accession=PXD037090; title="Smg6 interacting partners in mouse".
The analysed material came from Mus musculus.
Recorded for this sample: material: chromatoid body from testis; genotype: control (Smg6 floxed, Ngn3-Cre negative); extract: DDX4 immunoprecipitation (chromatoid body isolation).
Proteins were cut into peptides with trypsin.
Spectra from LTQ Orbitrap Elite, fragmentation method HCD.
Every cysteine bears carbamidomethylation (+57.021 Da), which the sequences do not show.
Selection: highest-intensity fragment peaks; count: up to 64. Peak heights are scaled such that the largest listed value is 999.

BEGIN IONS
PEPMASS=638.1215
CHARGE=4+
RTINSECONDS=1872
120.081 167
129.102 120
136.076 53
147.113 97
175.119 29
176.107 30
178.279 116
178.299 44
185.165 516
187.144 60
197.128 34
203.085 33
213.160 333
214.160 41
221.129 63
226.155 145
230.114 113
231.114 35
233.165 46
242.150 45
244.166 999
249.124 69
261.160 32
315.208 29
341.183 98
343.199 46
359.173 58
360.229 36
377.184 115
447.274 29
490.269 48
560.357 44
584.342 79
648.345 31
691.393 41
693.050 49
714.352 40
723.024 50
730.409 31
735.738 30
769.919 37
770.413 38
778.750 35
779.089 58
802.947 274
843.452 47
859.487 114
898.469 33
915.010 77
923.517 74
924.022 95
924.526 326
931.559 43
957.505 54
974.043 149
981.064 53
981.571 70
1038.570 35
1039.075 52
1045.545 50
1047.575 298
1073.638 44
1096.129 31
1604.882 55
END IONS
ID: VLFTQLPVLHIFAINSTAPKDPK
Conf.: high
Chemical formula: C121H193N29O31 | Error: +5.9 ppm | Explained intensity: 64% | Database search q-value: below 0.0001 | Protein: Dynein axonemal heavy chain 8 (Dnah8, Q91XQ0) | Residues: 4665-4687 | Protein's organism: Mus musculus | Measured neutral mass: 2548.457 Da | Residues the ladder does not order: V1-L2, T4-Q5, P7-L9, H10-I14, S16-A18, P19-K20
Assignments: 120.081 Imm-F; 129.102 y1-H2O; 147.113 y1; 185.165 a2; 197.128 internal PV; 213.160 b2; 221.129 internal FT-CO; 226.155 y2-H2O; 230.114 internal TQ; 231.114 internal FT-H2O; 233.165 internal LF-CO; 242.150 internal QL; 244.166 y2; 249.124 internal FT; 261.160 internal LF; 341.183 y3-H2O; 343.199 internal TQL; 359.173 internal FTQ-H2O; 360.229 b3; 377.184 internal FTQ; 447.274 internal PVLH; 490.269 internal LFTQ; 560.357 internal PVLHI; 584.342 y5; 769.919 y14^2; 843.452 y8; 924.526 y17^2; 957.505 y9; 981.064 y18^2; 981.571 y18^2 M+1; 1096.129 b20^2